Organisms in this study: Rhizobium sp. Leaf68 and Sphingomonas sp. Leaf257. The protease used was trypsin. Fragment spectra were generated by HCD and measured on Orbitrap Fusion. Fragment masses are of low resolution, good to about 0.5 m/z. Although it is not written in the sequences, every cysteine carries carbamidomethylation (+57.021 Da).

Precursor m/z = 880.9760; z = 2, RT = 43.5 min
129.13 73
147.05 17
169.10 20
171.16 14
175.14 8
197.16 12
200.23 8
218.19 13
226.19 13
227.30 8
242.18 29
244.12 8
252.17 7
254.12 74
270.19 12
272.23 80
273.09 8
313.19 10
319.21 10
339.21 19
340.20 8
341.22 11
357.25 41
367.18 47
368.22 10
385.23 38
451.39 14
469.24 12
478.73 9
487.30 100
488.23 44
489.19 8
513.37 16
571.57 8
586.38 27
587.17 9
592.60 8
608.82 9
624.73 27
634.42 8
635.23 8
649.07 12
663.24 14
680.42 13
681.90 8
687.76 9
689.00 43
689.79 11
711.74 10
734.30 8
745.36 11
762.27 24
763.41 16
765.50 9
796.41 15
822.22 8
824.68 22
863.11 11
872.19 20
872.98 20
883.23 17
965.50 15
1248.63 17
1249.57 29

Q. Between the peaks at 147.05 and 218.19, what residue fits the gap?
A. For a gap of 71.14, the match is alanine (A), with residue mass 71.04.

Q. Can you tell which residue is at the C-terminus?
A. Residue: lysine (K).

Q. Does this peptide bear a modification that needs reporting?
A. Negative.

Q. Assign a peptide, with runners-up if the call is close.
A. IGTLKPGESYEVPATAK (very high)

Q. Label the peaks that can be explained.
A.
| m/z | ion |
|---|---|
| 129.13 | y1-H2O |
| 147.05 | y1 |
| 171.16 | b2 |
| 200.23 | y2-H2O |
| 218.19 | y2 |
| 244.12 | a3 |
| 254.12 | b3-H2O |
| 272.23 | b3 |
| 319.21 | y3 |
| 357.25 | a4 |
| 367.18 | b4-H2O |
| 368.22 | b4-H2O isotope |
| 385.23 | b4 |
| 469.24 | y5-H2O |
| 487.30 | y5 |
| 488.23 | y5 isotope |
| 513.37 | b5 |
| 586.38 | y6 |
| 624.73 | y12 2+ |
| 689.00 | y13 2+ |
| 745.36 | y14 2+ |
| 796.41 | b8 |
| 824.68 | y16 2+ |
| 872.19 | prec-H2O 2+ |
| 965.50 | y9 |
| 1248.63 | y12 |

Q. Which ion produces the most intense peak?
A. m/z 487.30 is identified as y5, representing the last 5 residues (PATAK), charge 1+.